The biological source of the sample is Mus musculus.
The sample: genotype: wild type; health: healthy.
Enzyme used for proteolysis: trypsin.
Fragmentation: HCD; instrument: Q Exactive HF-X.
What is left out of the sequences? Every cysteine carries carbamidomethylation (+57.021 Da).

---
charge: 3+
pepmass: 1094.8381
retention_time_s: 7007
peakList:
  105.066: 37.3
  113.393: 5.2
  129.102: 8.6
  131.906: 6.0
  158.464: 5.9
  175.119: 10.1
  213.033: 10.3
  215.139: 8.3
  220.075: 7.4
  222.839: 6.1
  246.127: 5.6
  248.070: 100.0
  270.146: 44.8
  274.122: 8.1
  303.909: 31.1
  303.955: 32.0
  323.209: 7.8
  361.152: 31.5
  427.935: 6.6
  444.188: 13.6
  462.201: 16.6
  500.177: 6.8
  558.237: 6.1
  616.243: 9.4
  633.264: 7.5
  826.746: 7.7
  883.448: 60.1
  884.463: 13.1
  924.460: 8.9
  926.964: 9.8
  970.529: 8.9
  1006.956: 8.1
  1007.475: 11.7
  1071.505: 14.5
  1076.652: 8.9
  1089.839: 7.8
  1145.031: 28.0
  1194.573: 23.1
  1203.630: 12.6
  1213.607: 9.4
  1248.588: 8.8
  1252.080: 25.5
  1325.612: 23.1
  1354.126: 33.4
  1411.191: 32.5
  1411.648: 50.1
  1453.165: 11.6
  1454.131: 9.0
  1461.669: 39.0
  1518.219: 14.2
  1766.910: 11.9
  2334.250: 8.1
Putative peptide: SCLTNGFDVFECSPPKTENELLQMFYR
Match confidence: very strong
PTMs: only the fixed ones; Formula: C144H216N36O46S3; Monoisotopic mass: 3281.4832 Da; Precursor error: +2.8 ppm; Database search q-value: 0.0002
Labelled peaks: y1 (175.119); internal-LT (215.139); a2 (220.075); internal-CL-28 (246.127); b2 (248.070); internal-CL (274.122); internal-PPK (323.209); b3 (361.152); b4-18 (444.188); b4 (462.201); b5-18 (558.237); b6-17 (616.243); b6 (633.264); y14^2 (883.448); y15^2 (926.964); y7 (970.529); y17^2 (1071.505); y18^2 (1145.031); y19^2 (1194.573); y9 (1213.607); y20^2 (1252.080); y21^2 (1325.612); y22^2 (1354.126); y24-17^2 (1453.165); y24^2 (1461.669); y25^2 (1518.219)